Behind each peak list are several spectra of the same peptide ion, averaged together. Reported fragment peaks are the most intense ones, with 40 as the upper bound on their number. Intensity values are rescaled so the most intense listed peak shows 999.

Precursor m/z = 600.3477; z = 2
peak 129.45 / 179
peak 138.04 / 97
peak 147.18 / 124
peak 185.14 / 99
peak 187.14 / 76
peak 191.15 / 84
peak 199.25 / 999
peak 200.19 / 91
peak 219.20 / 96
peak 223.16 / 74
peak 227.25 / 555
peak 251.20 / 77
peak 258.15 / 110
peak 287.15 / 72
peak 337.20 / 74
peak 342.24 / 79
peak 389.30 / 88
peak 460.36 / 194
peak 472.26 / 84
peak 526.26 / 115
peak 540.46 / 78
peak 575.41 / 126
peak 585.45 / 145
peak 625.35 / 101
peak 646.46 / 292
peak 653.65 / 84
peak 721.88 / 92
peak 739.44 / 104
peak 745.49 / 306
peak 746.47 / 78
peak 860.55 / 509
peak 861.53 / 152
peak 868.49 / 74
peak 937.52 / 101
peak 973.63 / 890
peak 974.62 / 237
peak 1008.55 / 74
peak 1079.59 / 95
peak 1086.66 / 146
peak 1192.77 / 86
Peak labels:
y1 +K	147.18
y3 +LE	389.30
y4 +A	460.36
y5 +D	575.41
y6 +A	646.46
y7 +V	745.49
y8 +D	860.55
y9 +L	973.63
y10 +L	1086.66
b2 +IL	227.25
b6	625.35
y2-H2O	258.15
a2	199.25
y7 M+1	746.47
y8 M+1	861.53
y9 M+1	974.62
Possible sequences:
  ILLDVADALEK: 99%
Formula: C54H94N12O18
Monoisotopic mass: 1198.6809 Da
Explained intensity: 69%
Order taken from the database: L9-E10

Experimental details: The sample was prepared from Zea mays. Fragmentation was done with HCD. Low-resolution MS/MS; allow 0.5 m/z on fragment masses.